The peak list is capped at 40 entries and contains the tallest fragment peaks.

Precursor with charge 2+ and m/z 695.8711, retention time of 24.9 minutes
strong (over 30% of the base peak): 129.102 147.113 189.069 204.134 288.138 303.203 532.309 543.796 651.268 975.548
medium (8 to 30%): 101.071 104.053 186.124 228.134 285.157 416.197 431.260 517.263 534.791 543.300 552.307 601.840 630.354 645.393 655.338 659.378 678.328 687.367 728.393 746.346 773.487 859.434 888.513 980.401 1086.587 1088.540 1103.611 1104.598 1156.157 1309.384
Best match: MGVQSN(+0.98)KITQVGK, confident, 99%
Modified residues: deamidation on N6
Formula: C58H103N17O20S
Calculated monoisotopic mass: 1389.7286 Da
Precursor mass error: -0.7 ppm
Matched intensity: 80%
Cleavages seen: 12 of 12
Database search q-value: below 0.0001
Neutral mass: 1389.728 Da
Annotation: 147.113 -> y(1)+; 204.134 -> y(2)+; 303.203 -> y(3)+; 431.260 -> y(4)+; 532.309 -> y(5)+; 645.393 -> y(6)+; 773.487 -> y(7)+; 888.513 -> y(8)+; 975.548 -> y(9)+; 1103.611 -> y(10)+; 552.307 -> y(10)++; 601.840 -> y(11)++; 630.354 -> y(12)++; 189.069 -> b(2)+; 288.138 -> b(3)+; 416.197 -> b(4)+; 746.346 -> b(7)+; 859.434 -> b(8)+; 1088.540 -> b(10)+; 129.102 -> y(1)-H2O+; 186.124 -> y(2)-H2O+; 1086.587 -> y(10)-NH3+; 543.300 -> y(10)-H2O++; 543.796 -> y(10)-NH3++; 228.134 -> int. VQ; 285.157 -> int. GVQ; 101.071 -> immonium Q; 104.053 -> immonium M

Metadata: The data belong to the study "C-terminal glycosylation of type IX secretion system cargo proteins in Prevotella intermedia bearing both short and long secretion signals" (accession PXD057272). This one is from Prevotella intermedia ATCC 25611 = DSM 20706. Sample details: strain: ATCC 25611; medium: brain-heart infusion and tryptic soy broth with hemin, vitamin K and cysteine; time: 24 h growth. Peptides were produced with trypsin as the protease. Source instrument: Orbitrap Fusion Lumos.